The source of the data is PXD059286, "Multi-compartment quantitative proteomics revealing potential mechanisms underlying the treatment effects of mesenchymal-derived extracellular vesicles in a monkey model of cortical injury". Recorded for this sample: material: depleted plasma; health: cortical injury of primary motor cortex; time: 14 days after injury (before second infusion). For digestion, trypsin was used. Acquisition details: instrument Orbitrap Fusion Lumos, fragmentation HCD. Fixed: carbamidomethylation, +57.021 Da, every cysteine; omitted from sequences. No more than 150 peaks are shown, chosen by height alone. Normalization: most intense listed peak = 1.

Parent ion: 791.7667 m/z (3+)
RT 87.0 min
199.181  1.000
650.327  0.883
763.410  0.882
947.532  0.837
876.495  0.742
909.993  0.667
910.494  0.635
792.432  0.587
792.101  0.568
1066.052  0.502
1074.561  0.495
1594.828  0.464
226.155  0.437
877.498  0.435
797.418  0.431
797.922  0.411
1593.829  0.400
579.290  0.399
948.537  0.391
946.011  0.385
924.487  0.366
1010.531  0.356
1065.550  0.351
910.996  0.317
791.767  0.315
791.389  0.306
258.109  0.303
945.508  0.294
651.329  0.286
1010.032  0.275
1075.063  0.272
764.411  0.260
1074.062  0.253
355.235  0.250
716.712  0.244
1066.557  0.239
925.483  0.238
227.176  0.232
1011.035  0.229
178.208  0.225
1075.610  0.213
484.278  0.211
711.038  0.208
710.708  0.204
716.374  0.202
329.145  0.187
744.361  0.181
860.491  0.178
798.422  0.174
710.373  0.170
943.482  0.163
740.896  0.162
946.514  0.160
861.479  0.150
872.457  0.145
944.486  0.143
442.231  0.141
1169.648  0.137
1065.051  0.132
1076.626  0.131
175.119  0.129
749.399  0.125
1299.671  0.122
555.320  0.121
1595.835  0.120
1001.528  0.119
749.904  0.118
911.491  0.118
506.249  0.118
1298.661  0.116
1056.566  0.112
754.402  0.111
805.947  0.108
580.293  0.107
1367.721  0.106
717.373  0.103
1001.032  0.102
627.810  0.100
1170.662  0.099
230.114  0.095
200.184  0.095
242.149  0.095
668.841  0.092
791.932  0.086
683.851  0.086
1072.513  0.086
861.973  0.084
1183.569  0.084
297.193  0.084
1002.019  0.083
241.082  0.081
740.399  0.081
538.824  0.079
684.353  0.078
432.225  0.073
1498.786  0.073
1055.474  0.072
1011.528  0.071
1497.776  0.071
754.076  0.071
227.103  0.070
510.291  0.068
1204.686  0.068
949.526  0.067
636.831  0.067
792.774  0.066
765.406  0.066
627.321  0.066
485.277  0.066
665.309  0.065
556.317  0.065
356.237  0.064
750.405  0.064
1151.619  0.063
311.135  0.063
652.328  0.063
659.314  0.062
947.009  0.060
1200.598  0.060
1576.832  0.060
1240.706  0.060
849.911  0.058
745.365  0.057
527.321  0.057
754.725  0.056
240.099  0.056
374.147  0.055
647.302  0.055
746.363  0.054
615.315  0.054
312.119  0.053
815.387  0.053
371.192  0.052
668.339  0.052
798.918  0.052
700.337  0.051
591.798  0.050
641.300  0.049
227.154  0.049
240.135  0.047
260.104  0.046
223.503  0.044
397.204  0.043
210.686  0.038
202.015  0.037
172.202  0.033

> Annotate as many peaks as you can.
175.119 y1 +R, 432.225 y3 +QE, 579.290 y4 +F, 650.327 y5 +A, 763.410 y6 +L, 876.495 y7 +L, 947.532 y8 +A, 1367.721 y11 +YEK, 1593.829 y13 +PE, 797.418 y13 2+, 909.993 y15 2+ +PK, 945.508 y16 2+ +A, 1010.032 y17 2+ +E, 1074.062 y18 2+ +Q, 716.374 y18 3+, 754.076 y19 3+ +I, 227.176 b2 +LI, 355.235 b3 +Q, 484.278 b4 +E, 555.320 b5 +A, 1298.661 b11, 749.399 b13 2+ +KA, 805.947 b14 2+ +L, 1001.032 y17-H2O 2+, 1065.051 y18-H2O 2+, 1065.550 y18-NH3 2+, 860.491 b8-NH3, 1151.619 b10-H2O, 740.399 b13-H2O 2+, 740.896 b13-NH3 2+, 199.181 a2, 527.321 a5, 791.767 parent 3+, 226.155 internal PK, 227.103 internal PE, 230.114 internal QE-CO, 240.099 internal QE-H2O, 242.149 internal IQ, 258.109 internal QE, 297.193 internal APK, 311.135 internal QEA-H2O, 329.145 internal QEA, 371.192 internal IQE, 442.231 internal IQEA, 615.315 internal PKPEY, 647.302 internal PEYEK, 744.361 internal PKPEYE, 200.184 a2 isotope, 356.237 b3 isotope, 485.277 b4 isotope, 580.293 y4 isotope, 651.329 y5 isotope, 652.328 y5 2nd isotope, 716.712 y18 3+ isotope, 745.365 internal PKPEYE isotope, 746.363 internal PKPEYE 2nd isotope, 749.904 b13 2+ isotope, 750.405 b13 2+ 2nd isotope, 764.411 y6 isotope, 792.101 parent 3+ isotope, 792.432 parent 3+ 2nd isotope, 797.922 y13 2+ isotope, 798.422 y13 2+ 2nd isotope, 798.918 y13 2+ 3rd isotope, 877.498 y7 isotope, 910.494 y15 2+ isotope, 910.996 y15 2+ 2nd isotope, 911.491 y15 2+ 3rd isotope, 946.011 y16 2+ isotope, 946.514 y16 2+ 2nd isotope, 947.009 y16 2+ 3rd isotope, 948.537 y8 isotope, 1001.528 y17-H2O 2+ isotope, 1010.531 y17 2+ isotope, 1011.035 y17 2+ 2nd isotope, 1011.528 y17 2+ 3rd isotope, 1066.052 y18-NH3 2+ isotope, 1066.557 y18-NH3 2+ 2nd isotope, 1074.561 y18 2+ isotope, 1075.063 y18 2+ 2nd isotope, 1299.671 b11 isotope, 1594.828 y13 isotope, 1595.835 y13 2nd isotope

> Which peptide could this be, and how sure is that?
LIQEAPKPEYEKALLAFQER, confident, 99%